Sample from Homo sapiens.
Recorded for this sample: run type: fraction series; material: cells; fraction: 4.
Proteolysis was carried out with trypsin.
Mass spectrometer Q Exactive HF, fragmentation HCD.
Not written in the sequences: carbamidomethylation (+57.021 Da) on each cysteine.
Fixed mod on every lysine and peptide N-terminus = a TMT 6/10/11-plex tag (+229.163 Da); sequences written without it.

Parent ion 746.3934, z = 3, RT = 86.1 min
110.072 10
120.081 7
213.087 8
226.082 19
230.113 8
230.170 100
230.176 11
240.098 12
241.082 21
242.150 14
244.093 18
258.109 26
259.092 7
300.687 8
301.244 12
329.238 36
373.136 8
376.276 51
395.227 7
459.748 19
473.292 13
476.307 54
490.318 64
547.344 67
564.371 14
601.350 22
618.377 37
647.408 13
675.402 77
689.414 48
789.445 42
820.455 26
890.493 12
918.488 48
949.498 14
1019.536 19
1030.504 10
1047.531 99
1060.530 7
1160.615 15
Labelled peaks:
120.081 → imm F
226.082 → internal NE-H2O
230.113 → internal QE-CO
230.170 → cleaved tag
240.098 → internal QE-H2O
241.082 → internal EE-H2O
242.150 → internal IQ
244.093 → internal NE
258.109 → internal QE
259.092 → internal EE
301.244 → a1
329.238 → b1
373.136 → internal NEE
376.276 → y1
473.292 → y2-NH3
476.307 → b2
490.318 → y2
547.344 → b3
601.350 → y3-NH3
618.377 → y3
647.408 → a4
675.402 → b4
689.414 → y4
789.445 → b5
820.455 → y5
890.493 → a6
918.488 → b6
949.498 → y6
1019.536 → a7
1030.504 → b7-NH3
1047.531 → b7
1060.530 → y7-NH3
1160.615 → b8
Possible identities:
1) VFAQNEEIQEMAQNK | 99%
Mods: only the fixed ones
Share of listed intensity explained: 93%
Source protein: Anterior gradient protein 3 (AGR3, Q8TD06)
Organism: Homo sapiens
Residues the ladder does not order: none